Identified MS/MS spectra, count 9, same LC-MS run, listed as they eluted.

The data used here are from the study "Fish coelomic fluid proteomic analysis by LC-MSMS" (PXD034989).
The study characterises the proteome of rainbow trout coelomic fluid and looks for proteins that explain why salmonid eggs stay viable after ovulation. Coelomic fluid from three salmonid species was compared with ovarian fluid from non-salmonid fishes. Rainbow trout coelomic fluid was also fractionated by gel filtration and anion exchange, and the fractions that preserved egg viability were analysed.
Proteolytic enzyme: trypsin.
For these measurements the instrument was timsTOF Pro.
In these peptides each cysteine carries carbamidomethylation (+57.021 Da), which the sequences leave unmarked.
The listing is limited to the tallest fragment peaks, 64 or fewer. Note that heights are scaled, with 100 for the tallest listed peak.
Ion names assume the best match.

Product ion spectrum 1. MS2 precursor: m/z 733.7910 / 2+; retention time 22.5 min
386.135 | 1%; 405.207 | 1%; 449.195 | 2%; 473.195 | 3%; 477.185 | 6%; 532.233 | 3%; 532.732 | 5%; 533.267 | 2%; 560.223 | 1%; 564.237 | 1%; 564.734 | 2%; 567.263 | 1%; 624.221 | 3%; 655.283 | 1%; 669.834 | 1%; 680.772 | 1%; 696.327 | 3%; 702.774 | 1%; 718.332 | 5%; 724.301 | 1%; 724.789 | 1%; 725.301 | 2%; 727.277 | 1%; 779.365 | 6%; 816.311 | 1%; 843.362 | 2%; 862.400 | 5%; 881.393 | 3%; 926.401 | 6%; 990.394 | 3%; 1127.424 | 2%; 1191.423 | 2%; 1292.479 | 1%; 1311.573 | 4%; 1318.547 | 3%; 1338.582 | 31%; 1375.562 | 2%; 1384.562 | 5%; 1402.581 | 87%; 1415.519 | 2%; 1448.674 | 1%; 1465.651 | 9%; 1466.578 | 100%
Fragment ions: y3+ = 405.207, parent-H2O++ = 724.789, b9+ = 1191.423, b10+ = 1292.479, parent+ = 1466.578
Suggested sequence: RMMCHCGEETR (90%)

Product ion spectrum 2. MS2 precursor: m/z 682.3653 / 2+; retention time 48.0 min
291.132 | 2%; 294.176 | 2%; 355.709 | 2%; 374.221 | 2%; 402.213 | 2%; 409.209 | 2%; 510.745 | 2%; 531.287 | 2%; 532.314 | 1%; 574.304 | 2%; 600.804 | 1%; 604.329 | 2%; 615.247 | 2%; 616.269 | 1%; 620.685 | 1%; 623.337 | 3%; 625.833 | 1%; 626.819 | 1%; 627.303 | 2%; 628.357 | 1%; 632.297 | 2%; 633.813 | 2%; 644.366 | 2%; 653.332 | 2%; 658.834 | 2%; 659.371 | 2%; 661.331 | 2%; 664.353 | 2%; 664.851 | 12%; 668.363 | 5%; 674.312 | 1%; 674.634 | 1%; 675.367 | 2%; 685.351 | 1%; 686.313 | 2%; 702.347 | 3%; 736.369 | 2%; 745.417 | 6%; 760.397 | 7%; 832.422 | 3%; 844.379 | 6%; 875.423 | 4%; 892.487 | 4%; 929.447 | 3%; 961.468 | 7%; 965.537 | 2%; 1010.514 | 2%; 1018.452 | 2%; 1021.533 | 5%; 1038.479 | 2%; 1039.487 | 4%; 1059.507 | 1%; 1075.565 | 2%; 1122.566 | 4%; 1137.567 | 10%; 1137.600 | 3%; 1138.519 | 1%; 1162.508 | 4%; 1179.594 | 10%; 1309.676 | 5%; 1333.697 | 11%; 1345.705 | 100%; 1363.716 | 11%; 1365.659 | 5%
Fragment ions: y2+ = 294.176, y8-H2O++ = 510.745, b5+ = 604.329, y5+ = 623.337, y10++ = 625.833, y6+ = 760.397, y7+ = 875.423, y8+ = 1038.479, y9+ = 1137.567, parent+ = 1363.716
Suggested sequence: IIVYDHTVEFK (90%)

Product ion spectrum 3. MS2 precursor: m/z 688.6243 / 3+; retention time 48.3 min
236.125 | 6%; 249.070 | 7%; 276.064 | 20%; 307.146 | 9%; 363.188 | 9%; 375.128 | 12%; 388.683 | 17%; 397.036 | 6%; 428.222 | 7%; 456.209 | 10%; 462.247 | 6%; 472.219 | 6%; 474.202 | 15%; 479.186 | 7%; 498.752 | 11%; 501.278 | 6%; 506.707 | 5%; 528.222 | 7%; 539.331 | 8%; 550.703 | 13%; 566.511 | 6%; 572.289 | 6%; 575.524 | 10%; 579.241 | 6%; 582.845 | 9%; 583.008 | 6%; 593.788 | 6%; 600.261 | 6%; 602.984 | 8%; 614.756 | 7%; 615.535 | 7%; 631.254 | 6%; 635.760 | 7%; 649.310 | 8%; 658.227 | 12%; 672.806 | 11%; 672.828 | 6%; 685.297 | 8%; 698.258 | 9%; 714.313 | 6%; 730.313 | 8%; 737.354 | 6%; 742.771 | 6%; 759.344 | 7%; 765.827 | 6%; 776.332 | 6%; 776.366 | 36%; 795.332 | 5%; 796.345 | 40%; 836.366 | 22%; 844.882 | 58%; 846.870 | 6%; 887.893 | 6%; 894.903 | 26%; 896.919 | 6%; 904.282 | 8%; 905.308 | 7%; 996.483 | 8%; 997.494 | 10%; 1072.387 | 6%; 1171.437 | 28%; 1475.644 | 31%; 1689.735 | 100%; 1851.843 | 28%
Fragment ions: b2+ = 276.064, y2+ = 307.146, b3+ = 375.128, b4+ = 474.202, y9++ = 498.752, y12++ = 672.806, y15-H2O++ = 836.366, y16++ = 894.903, y9+ = 996.483, y9+ M+1 = 997.494, y13+ = 1475.644, y15+ = 1689.735
Suggested sequence: DCVVDMCSTHGDPAVLCK (90%)

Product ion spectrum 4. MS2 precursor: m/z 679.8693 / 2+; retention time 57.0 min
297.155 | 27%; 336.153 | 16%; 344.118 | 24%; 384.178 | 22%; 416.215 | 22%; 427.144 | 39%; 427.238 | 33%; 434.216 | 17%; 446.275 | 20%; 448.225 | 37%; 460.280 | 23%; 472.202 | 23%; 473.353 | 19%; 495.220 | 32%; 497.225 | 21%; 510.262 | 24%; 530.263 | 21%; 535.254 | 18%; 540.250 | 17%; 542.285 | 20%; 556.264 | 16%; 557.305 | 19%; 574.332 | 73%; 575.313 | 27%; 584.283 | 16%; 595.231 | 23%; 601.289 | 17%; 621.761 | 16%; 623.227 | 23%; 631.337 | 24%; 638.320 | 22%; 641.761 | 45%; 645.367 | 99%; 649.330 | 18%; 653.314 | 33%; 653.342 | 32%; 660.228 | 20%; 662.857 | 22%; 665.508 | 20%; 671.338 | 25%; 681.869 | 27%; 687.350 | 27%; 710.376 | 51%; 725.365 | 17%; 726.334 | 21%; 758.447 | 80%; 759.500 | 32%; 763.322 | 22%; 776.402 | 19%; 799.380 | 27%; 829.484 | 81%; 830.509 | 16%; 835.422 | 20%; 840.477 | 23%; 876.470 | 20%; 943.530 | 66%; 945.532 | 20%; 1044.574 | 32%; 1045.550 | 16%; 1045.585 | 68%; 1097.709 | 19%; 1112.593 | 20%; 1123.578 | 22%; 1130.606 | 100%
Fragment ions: b4-H2O+ = 297.155, b5+ = 416.215, y4+ = 460.280, b6+ = 530.263, y5-NH3+ = 557.305, y5+ = 574.332, b7+ = 601.289, y6+ = 645.367, y7+ = 758.447, y8+ = 829.484, y9+ = 943.530, y10+ = 1044.574
Suggested sequence: GGLSTNALANAITR (99%)

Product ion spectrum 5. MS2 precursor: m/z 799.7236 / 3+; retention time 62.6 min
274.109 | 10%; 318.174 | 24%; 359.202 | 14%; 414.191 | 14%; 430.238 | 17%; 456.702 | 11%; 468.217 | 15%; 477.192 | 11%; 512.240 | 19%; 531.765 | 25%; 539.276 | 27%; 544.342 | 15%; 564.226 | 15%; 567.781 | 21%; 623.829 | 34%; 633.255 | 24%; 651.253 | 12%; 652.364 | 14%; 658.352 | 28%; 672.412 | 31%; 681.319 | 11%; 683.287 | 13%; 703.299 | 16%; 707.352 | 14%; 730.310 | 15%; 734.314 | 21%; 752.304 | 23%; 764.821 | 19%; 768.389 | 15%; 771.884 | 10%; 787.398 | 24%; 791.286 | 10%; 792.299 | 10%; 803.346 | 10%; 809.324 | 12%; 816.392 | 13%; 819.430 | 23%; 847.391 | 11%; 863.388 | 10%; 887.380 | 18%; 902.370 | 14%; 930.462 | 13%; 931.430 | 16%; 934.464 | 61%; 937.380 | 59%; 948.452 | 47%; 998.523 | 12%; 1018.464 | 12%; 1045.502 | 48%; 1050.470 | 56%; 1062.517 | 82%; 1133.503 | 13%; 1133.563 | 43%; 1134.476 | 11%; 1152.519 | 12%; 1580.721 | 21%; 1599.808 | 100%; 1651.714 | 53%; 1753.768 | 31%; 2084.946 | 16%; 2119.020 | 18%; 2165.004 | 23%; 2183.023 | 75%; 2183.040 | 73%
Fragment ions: y3+ = 318.174, y9++ = 531.765, y5+ = 544.342, internal-PYTDS = 564.226, y11++ = 623.829, y6+ = 672.412, y13-H2O++ = 707.352, y7+ = 819.430, b8-H2O+ = 847.391, y8+ = 934.464, y9-CH4SO+ = 998.523, y9-NH3+ = 1045.502, y9+ = 1062.517, b11-H2O+ = 1133.503, y10+ = 1133.563, b11-NH3+ = 1134.476, b20-H2O+ = 2119.020, y20-H2O+ = 2165.004, y20+ = 2183.023
Suggested sequence: LTPYTDSSTGQLAQDM[Oxidation]QLLGNK (90%)

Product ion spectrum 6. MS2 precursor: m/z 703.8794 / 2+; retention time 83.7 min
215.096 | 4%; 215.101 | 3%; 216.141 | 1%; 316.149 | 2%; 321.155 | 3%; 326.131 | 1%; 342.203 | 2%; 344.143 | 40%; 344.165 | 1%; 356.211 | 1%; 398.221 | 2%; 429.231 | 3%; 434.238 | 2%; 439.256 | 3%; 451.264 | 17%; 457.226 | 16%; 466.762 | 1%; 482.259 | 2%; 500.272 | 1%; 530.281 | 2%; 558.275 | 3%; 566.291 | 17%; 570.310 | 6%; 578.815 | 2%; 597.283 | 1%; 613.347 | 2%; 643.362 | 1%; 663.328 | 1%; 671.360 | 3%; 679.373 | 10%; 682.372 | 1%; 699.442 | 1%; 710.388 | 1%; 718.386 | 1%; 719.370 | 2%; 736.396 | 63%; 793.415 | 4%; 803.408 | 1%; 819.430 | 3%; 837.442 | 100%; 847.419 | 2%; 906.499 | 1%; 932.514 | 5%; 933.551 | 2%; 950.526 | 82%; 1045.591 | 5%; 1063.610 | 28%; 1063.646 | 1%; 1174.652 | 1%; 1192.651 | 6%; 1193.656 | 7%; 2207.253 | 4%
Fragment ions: b2+ = 215.101, a3+ = 316.149, y2-NH3+ = 321.155, b3-H2O+ = 326.131, internal-VEI = 342.203, b3+ = 344.143, a4+ = 429.231, y3-NH3+ = 434.238, y3+ = 451.264, b4+ = 457.226, y8-H2O++ = 466.762, y4+ = 566.291, b5+ = 570.310, a6+ = 643.362, b6+ = 671.360, y5+ = 679.373, y6-H2O+ = 718.386, y6-NH3+ = 719.370, y6+ = 736.396, y7-H2O+ = 819.430, y7+ = 837.442, y8-H2O+ = 932.514, y8+ = 950.526, y9-H2O+ = 1045.591, y9+ = 1063.610, y10+ = 1192.651, y10+ M+1 = 1193.656
Suggested sequence: DVEILTGLDLYR (99%)

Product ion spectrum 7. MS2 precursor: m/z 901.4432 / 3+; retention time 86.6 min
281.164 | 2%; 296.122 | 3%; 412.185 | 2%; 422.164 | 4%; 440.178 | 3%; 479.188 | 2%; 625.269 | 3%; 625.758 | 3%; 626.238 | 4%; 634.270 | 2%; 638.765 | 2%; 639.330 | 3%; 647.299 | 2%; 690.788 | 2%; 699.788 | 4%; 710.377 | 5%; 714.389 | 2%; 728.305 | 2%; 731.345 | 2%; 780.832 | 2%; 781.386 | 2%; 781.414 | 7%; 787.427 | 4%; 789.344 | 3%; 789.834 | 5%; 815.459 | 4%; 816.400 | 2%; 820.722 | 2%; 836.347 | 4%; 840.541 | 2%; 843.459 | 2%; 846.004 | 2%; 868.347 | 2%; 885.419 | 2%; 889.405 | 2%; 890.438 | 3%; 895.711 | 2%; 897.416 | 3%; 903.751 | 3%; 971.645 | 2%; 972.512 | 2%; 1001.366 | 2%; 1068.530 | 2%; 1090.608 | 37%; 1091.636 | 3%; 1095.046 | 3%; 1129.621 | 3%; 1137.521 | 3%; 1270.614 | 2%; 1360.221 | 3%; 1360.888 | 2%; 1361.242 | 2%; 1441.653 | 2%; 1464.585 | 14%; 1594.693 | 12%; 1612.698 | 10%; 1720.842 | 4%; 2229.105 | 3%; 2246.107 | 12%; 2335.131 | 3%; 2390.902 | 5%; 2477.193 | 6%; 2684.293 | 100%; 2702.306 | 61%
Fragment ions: b3-NH3+ = 296.122, b5-NH3+ = 440.178, b12-H2O++ = 625.269, b12-NH3++ = 625.758, b7-NH3+ = 626.238, b12++ = 634.270, y5+ = 639.330, b13-H2O++ = 690.788, b13++ = 699.788, y15++ = 843.459, y10+ = 1090.608, y19++ = 1095.046, b15-H2O+ = 1594.693, b15+ = 1612.698, y20+ = 2246.107, y23+ = 2477.193, parent+ = 2702.306
Suggested sequence: QPSGSGEENMIHMTLPVIAATYLDK (90%)

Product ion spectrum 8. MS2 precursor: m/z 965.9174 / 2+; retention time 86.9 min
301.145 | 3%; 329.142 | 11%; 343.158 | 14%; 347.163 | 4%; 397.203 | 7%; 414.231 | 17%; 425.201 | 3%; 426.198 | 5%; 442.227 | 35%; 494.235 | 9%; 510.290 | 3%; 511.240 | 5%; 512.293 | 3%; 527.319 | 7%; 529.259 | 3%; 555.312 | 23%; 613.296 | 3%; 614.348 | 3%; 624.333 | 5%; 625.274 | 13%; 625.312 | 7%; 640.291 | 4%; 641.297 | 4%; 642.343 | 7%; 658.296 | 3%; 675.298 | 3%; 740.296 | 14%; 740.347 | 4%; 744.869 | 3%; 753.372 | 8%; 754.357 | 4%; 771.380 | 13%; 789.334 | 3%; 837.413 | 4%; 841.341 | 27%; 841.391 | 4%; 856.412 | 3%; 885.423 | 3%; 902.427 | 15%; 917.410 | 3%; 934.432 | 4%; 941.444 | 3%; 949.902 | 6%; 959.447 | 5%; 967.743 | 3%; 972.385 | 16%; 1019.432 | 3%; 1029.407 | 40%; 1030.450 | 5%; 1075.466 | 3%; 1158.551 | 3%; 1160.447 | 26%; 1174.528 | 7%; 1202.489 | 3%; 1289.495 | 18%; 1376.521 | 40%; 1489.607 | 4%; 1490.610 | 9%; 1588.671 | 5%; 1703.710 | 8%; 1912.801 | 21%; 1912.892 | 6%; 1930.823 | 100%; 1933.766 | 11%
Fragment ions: internal-NDV = 329.142, b3+ = 343.158, y3+ = 347.163, a4+ = 414.231, b4-NH3+ = 425.201, b4+ = 442.227, y4+ = 494.235, a5+ = 527.319, b5+ = 555.312, a6+ = 614.348, b6-H2O+ = 624.333, y5+ = 625.274, b6-NH3+ = 625.312, b6+ = 642.343, y6+ = 740.296, b7-H2O+ = 753.372, b7-NH3+ = 754.357, b7+ = 771.380, y7+ = 841.341, b8+ = 902.427, b9-H2O+ = 941.444, b9+ = 959.447, y8+ = 972.385, y9+ = 1029.407, y10+ = 1160.447, y11+ = 1289.495, y12+ = 1376.521, y13+ = 1489.607, y14+ = 1588.671, y15+ = 1703.710, parent+ = 1930.823
Suggested sequence: LNDVLSEMGMTDMFGDR (99%)

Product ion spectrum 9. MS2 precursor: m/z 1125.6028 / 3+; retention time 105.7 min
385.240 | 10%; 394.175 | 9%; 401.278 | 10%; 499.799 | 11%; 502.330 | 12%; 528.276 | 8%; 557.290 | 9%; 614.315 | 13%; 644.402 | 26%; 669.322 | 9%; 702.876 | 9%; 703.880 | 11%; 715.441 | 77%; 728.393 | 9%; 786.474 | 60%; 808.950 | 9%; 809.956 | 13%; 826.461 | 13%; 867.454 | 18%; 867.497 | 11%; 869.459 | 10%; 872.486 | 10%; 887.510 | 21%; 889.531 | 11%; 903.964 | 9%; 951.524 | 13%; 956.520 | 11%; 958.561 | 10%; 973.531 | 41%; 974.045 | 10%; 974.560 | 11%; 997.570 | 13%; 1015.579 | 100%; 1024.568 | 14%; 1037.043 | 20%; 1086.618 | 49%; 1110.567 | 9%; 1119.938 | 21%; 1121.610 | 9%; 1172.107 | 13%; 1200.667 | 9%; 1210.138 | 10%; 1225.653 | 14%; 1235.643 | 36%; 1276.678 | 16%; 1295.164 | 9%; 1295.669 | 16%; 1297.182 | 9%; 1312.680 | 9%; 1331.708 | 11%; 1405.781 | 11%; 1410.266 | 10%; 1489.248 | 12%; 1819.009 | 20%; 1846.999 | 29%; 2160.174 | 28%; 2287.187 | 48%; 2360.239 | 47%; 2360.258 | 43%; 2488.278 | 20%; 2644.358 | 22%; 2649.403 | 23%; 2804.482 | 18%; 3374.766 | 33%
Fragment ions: internal-ATLV = 385.240, y3+ = 401.278, y4+ = 502.330, b5+ = 557.290, b6+ = 614.315, y6+ = 644.402, y7+ = 715.441, y8+ = 786.474, b8+ = 826.461, b17++ = 867.454, y9+ = 887.510, y10+ = 958.561, b19++ = 973.531, y11-H2O+ = 997.570, y11+ = 1015.579, y12+ = 1086.618, parent-NH3+++ = 1119.938, b23-NH3++ = 1172.107, y25++ = 1225.653, b25-H2O++ = 1235.643, b26++ = 1295.164, b26++ M+1 = 1295.669, y14-H2O+ = 1312.680, b18+ = 1846.999, b21+ = 2160.174, b23+ = 2360.239, b25+ = 2488.278
Suggested sequence: ISEVQGLVVSQVGHQATLVVDEAGATAAAATIIR (90%)